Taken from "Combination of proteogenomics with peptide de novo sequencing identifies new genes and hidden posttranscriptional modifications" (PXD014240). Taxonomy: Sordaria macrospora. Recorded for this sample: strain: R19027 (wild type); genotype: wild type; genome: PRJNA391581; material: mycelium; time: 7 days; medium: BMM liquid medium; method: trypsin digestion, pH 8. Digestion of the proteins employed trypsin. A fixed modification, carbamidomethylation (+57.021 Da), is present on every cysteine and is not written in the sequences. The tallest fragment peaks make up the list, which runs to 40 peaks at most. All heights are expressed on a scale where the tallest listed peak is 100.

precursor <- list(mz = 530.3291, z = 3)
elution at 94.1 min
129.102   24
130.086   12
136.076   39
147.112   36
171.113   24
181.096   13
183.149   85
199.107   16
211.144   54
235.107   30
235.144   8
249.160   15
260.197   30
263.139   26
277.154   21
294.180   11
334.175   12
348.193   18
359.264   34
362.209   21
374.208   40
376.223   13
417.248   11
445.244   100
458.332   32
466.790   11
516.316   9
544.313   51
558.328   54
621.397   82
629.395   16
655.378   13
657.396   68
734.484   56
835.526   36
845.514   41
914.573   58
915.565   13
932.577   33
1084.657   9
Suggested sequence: LPIYAVPTIYVVLK
Conf.: confident, 99%
Elemental formula: C80H129N15O18
Precursor mass error: +0.9 ppm
Explained intensity: 90%
Bond coverage: 10 of 13
Protein match: Alpha-aminoadipate reductase (SMACR_01210, A0A8S8ZNX2)
Protein positions: 582-595
Organism: Sordaria macrospora
Order taken from the database: L1-P2, I3-A5
Fragment matches: [(129.102, "y1-H2O"), (130.086, "y1-NH3"), (136.076, "immonium Y"), (147.112, "y1"), (171.113, "int AV"), (181.096, "int PT-H2O"), (183.149, "a2"), (199.107, "int PT"), (211.144, "b2"), (235.107, "int YA"), (235.144, "int YV-CO"), (249.160, "int IY-CO"), (260.197, "y2"), (263.139, "int YV"), (277.154, "int IY"), (334.175, "int YAV"), (348.193, "int IYA"), (359.264, "y3"), (362.209, "int YVV"), (374.208, "int PIY"), (376.223, "int IYV"), (445.244, "int PIYA"), (458.332, "y4"), (466.790, "y8^2"), (544.313, "int PIYAV"), (558.328, "b5"), (621.397, "y5"), (657.396, "b6"), (734.484, "y6"), (835.526, "y7"), (914.573, "y8-H2O"), (932.577, "y8")]